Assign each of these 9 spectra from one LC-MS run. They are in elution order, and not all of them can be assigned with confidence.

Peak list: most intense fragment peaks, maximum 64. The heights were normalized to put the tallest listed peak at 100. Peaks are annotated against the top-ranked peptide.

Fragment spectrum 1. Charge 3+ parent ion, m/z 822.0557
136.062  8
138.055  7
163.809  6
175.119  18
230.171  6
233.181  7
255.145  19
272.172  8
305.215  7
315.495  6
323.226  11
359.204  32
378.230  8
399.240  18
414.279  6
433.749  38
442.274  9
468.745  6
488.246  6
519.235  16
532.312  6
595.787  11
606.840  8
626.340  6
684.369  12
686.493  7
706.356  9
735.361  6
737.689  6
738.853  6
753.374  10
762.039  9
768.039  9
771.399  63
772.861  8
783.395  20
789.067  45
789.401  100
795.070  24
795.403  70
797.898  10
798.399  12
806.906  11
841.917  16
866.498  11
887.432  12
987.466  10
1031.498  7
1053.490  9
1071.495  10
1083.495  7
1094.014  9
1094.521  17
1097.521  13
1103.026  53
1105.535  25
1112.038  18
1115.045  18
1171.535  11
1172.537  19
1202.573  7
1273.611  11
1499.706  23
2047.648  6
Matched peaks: {"y1 +R": 175.12, "y2 +P": 272.17, "y3 +S": 359.20, "y4 +E": 488.25, "y6 +PV": 684.37, "y7 +S": 771.40, "y9 +TD": 987.47, "y11 +SQ": 1202.57, "y12 +A": 1273.61, "y14 +PE": 1499.71, "b1 +[TMTpro]-H": 442.27, "b4^2 +AQR": 399.24, "b7^2 +S[Phospho]PE": 595.79, "b10^2 +ASQ": 738.85, "y2-17": 255.15, "y10-18": 1097.52, "b5-98": 866.50, "b5-98^2": 433.75, "b12-98^2": 797.90, "a1": 414.28, "prec-98^3": 789.07, "tag ion": 305.22, "prec-98^3 13C": 789.40, "b12-98^2 13C": 798.40}
Assignment: [TMTpro]-HAQRS[Phospho]PEASQTDSPVESPR isolated at M+1
Conf.: 99%

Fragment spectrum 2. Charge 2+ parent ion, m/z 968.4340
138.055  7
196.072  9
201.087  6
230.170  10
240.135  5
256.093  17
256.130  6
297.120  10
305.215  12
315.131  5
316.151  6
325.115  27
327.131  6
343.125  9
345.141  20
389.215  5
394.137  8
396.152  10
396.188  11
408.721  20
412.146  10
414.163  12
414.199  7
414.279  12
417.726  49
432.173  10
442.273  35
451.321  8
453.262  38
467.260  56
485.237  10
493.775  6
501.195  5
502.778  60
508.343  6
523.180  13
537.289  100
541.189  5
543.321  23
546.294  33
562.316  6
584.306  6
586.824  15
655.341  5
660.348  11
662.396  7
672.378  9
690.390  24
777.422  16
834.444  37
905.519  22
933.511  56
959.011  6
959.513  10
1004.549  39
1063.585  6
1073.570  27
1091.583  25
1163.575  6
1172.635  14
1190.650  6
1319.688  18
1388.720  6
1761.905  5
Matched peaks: {"b1 +[TMTpro]-H": 442.27, "b2 +T": 543.32, "b3 +F": 690.39, "b4 +S": 777.42, "b5 +G": 834.44, "b6 +V": 933.51, "b7 +A": 1004.55, "b8 +S": 1091.58, "b8^2": 546.29, "b9 +V": 1190.65, "b10 +E": 1319.69, "b10^2": 660.35, "y2-18": 201.09, "y4-98": 345.14, "y5-98": 432.17, "b3-18": 672.38, "b8-18": 1073.57, "b8-18^2": 537.29, "b9-18": 1172.64, "b9-18^2": 586.82, "b11-18": 1388.72, "a1": 414.28, "a3": 662.40, "a6": 905.52, "a8": 1063.59, "int. SVE": 316.15, "tag ion": 305.22}
Assignment: [TMTpro]-HTFSGVASVESSS[Phospho]GEA
Conf.: 60%
Other candidates: [TMTpro]-HTFSGVASVESS[Phospho]SGEA (confidence 25%); [TMTpro]-HTFSGVASVES[Phospho]SSGEA (confidence 10%)

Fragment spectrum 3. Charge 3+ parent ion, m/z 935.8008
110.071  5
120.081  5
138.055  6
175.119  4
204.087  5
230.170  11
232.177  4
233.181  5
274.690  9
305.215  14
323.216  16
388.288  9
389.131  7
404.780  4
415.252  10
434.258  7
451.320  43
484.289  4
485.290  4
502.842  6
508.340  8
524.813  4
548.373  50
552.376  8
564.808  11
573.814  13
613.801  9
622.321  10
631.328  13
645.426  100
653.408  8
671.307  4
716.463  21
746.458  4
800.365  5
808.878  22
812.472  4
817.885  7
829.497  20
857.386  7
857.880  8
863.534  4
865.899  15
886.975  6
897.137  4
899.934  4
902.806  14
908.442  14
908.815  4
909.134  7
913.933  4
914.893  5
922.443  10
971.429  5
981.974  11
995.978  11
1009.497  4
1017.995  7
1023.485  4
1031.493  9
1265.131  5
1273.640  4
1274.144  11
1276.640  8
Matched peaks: {"y1 +K[TMTpro]": 451.32, "y2 +P": 548.37, "y2^2": 274.69, "y3 +P": 645.43, "y3^2": 323.22, "y4 +A": 716.46, "y5 +F": 863.53, "b1 +[TMTpro]-E": 434.26, "b3 +RR": 746.46, "b7^2": 613.80, "b8^2 +D": 671.31, "b12^2": 914.89, "b13^2 +L": 971.43, "b4-98": 829.50, "b4-98^2": 415.25, "b7-98^2": 564.81, "b8-98^2": 622.32, "b11-98^2": 808.88, "b12-98^2": 865.90, "b13-98^2": 922.44, "b14-98^2": 995.98, "b15-98^2": 1031.49, "prec-98^3": 902.81, "imm. F": 120.08, "tag ion": 305.22}
Assignment: [TMTpro]-ERRT[Phospho]PSDDEEDNLFAPPK[TMTpro] isolated at M+1
Conf.: 98%

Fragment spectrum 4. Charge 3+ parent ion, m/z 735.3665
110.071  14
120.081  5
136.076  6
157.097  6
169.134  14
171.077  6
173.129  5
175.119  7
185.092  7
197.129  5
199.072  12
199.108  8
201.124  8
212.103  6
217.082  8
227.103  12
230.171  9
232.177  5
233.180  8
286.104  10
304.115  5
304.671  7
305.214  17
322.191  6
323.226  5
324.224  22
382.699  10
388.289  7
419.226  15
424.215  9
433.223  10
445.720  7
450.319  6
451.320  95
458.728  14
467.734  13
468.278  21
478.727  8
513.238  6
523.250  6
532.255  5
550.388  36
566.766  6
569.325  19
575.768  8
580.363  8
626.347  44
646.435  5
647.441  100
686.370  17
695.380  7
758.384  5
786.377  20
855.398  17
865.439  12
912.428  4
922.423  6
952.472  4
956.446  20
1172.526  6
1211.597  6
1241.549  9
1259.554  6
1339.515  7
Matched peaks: {"y1 +K[TMTpro]": 451.32, "y2 +V": 550.39, "y3 +P": 647.44, "y3^2": 324.22, "b1 +[TMTpro]-Y": 468.28, "b2 +T": 569.33, "b3 +G": 626.35, "b4 +C[Carbamidomethyl]": 786.38, "b5-98": 855.40, "b6-98": 956.45, "b8-98": 1172.53, "b9-98": 1259.55, "b9-18": 1339.52, "a4": 758.38, "int. SP-28": 157.10, "int. PV-28": 169.13, "int. SL-28": 173.13, "int. SP": 185.09, "int. PV": 197.13, "int. SE-18": 199.07, "int. SL": 201.12, "int. SE": 217.08, "int. SES-18": 286.10, "int. SES": 304.12, "imm. Y": 136.08, "tag ion": 305.21}
Assignment: [TMTpro]-YTGC[Carbamidomethyl]S[Phospho]TSESLSPVK[TMTpro]
Conf.: 70%
Other candidates: [TMTpro]-YTGC[Carbamidomethyl]ST[Phospho]SESLSPVK[TMTpro] (confidence 10%); [TMTpro]-YTGC[Carbamidomethyl]STSESLS[Phospho]PVK[TMTpro] (confidence 10%)

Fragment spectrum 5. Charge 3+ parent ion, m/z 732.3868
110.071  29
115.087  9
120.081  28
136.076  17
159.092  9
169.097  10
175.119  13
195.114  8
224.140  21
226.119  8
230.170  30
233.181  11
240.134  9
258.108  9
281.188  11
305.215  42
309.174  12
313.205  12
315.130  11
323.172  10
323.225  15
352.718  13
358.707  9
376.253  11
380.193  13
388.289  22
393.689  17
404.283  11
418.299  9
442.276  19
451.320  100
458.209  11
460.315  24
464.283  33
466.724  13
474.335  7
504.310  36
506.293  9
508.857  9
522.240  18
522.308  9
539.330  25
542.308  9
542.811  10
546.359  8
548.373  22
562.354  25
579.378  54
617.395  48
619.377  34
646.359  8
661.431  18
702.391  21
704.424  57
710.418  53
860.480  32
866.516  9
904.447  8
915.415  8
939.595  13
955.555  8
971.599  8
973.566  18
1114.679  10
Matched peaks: {"y1 +K[TMTpro]": 451.32, "y2 +Q": 579.38, "y3 +M": 710.42, "y5 +GV": 866.52, "b1 +[TMTpro]-A": 376.25, "b2 +Q": 504.31, "b3 +L": 617.40, "b4 +S": 704.42, "y2-17": 562.35, "b6-98": 860.48, "b7-98": 973.57, "int. QEG": 315.13, "tag ion": 305.22}
Assignment: [TMTpro]-AQLSSS[Phospho]LQEGVMQK[TMTpro] isolated at M+1
Conf.: 60%
Other candidates: [TMTpro]-AQLSS[Phospho]SLQEGVMQK[TMTpro] isolated at M+1 (confidence 35%)

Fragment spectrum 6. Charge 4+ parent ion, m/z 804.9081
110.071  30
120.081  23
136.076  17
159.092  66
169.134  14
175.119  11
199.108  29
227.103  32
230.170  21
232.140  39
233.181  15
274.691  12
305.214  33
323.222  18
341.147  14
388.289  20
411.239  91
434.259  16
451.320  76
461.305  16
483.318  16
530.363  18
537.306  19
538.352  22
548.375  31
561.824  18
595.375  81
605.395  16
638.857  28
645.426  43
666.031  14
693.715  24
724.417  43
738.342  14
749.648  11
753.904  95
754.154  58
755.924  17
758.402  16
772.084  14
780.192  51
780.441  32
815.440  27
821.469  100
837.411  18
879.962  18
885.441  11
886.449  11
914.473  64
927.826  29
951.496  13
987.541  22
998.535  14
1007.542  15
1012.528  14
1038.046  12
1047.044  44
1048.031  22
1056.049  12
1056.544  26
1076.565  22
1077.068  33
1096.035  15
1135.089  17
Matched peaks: {"y1 +K[TMTpro]": 451.32, "y2 +S": 538.35, "y3 +G": 595.38, "y4 +E": 724.42, "y5 +P": 821.47, "y5^2": 411.24, "y6 +W": 1007.54, "b1 +[TMTpro]-E": 434.26, "b4 +SGC[Carbamidomethyl]": 738.34, "b5 +V": 837.41, "b9^2": 638.86, "b13^2": 815.44, "b14^2 +E": 879.96, "y7-18": 1076.57, "b15-98^2": 914.47, "b17-98^2": 1012.53, "b18-98^2": 1056.05, "b18-18^2": 1096.04, "int. PE-28": 199.11, "int. PE": 227.10, "imm. W": 159.09, "tag ion": 305.21, "b18-98^2 13C": 1056.54}
Assignment: [TMTpro]-ESGC[Carbamidomethyl]VLGLRPGAQES[Phospho]PVSWPEGSK[TMTpro] isolated at M+1
Conf.: 95%
Other candidates: [TMTpro]-ESGC[Carbamidomethyl]VLGLRPGAQESPVS[Phospho]WPEGSK[TMTpro] isolated at M+1 (confidence 5%)

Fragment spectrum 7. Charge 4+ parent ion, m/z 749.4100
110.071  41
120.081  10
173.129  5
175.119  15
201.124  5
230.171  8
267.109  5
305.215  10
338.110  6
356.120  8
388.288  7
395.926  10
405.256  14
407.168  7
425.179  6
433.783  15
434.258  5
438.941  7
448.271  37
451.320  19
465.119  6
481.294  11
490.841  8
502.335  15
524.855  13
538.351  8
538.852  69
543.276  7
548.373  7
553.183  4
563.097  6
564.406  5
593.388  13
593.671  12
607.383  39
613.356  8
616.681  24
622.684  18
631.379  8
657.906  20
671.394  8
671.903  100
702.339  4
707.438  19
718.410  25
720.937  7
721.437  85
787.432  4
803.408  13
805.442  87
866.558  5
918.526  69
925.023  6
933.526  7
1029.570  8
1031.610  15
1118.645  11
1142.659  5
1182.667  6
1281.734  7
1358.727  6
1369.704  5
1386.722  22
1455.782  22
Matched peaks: {"y1 +R": 175.12, "y4 +TIL": 502.34, "y5 +E": 631.38, "y6 +S": 718.41, "y7 +S": 805.44, "y8 +L": 918.53, "y9 +L": 1031.61, "y10 +S": 1118.65, "b1 +[TMTpro]-E": 434.26, "b2 +K[TMTpro]": 866.56, "b2^2": 433.78, "b4^2 +PL": 538.85, "b5^2 +H": 607.38, "b5^3": 405.26, "b6^2 +E": 671.90, "b6^3": 448.27, "b7^2 +V": 721.44, "b7^3": 481.29, "y7-18": 787.43, "y13-98": 1358.73, "y14-98": 1455.78, "b12-98^2": 933.53, "int. SL-28": 173.13, "int. SL": 201.12, "int. HE": 267.11, "imm. H": 110.07, "tag ion": 305.22}
Assignment: [TMTpro]-EK[TMTpro]PLHEVPS[Phospho]GNSLLSSETILR
Conf.: 90%
Other candidates: [TMTpro]-EK[TMTpro]PLHEVPSGNS[Phospho]LLSSETILR (confidence 5%)

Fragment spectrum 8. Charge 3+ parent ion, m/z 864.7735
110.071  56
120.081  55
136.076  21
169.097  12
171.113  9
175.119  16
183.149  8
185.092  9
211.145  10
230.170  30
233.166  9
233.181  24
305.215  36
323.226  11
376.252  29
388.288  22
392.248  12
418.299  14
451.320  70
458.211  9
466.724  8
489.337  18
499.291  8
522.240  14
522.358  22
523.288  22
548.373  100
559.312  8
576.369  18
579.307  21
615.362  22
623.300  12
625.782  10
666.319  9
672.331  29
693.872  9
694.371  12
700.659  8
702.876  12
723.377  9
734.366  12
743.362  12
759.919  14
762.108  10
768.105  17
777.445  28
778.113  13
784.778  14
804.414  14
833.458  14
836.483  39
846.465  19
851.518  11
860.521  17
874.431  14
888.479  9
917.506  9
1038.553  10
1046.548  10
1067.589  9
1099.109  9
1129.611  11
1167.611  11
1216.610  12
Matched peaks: {"y1 +K[TMTpro]": 451.32, "y2 +A": 522.36, "y5 +TDL": 851.52, "y7 +TD": 1067.59, "b1 +[TMTpro]-S": 392.25, "b2 +M": 523.29, "b5 +PPS": 804.41, "b6 +L": 917.51, "b7 +E": 1046.55, "b9-98": 1216.61, "tag ion": 305.22}
Assignment: [TMTpro]-SMPPSLETS[Phospho]PITDTDLAK[TMTpro] isolated at M+1
Conf.: 70%
Other candidates: [TMTpro]-SMPPSLET[Phospho]SPITDTDLAK[TMTpro] isolated at M+1 (confidence 20%)

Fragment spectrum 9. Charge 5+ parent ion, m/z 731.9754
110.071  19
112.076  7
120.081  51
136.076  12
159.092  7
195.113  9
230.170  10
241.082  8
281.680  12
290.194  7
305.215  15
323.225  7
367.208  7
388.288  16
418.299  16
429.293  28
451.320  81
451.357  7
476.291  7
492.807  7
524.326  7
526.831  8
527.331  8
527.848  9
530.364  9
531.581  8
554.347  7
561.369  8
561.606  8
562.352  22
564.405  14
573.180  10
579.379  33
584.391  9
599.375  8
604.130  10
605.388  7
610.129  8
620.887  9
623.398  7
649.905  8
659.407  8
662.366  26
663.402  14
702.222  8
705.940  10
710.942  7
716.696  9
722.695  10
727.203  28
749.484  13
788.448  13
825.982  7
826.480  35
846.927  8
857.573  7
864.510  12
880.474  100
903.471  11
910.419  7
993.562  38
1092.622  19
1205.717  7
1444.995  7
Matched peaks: {"y1 +K[TMTpro]": 451.32, "y2 +Q": 579.38, "y2^2": 290.19, "y4 +GL": 749.48, "y5 +N[Deamidated]": 864.51, "y9^2": 826.48, "b1 +[TMTpro]-L": 418.30, "b3 +ED": 662.37, "b5 +AF": 880.47, "b6 +I": 993.56, "b7 +V": 1092.62, "b8 +I": 1205.72, "y2-18": 561.37, "y2-17": 562.35, "y2-17^2": 281.68, "int. PK[TMTpro]": 530.36, "int. EPK[TMTpro]": 659.41, "int. EEPK[TMTpro]": 788.45, "int. PK[TMTpro]EEN[Deamidated]": 903.47, "imm. F": 120.08, "tag ion": 305.22}
Assignment: [TMTpro]-LEDAFIVIS[Phospho]DSDGEEPK[TMTpro]EEN[Deamidated]GLQK[TMTpro]
Conf.: 90%

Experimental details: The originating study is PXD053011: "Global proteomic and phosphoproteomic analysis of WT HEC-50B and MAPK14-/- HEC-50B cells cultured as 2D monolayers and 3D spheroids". Biological source: Homo sapiens. CSK lysis, reduction/alkylation, LysC/trypsin digestion, TMTpro 16plex labelling, pooling, high pH reversed-phase fractionation, Fe-NTA phosphopeptide enrichment; nanoLC on Aurora C18, 100 min gradient, Orbitrap Exploris 480 turboTMTpro, HCD. Recorded for this sample: strain: HEC-50B; material: cells; time: 12 days culture; extract: phosphopeptides (Fe-NTA enrichment); mixed conditions: wild type and MAPK14 knockout, 2D monolayer and 3D spheroid; fraction: 3. Proteins were digested with trypsin. Spectra were recorded on Orbitrap Exploris 480 using HCD fragmentation.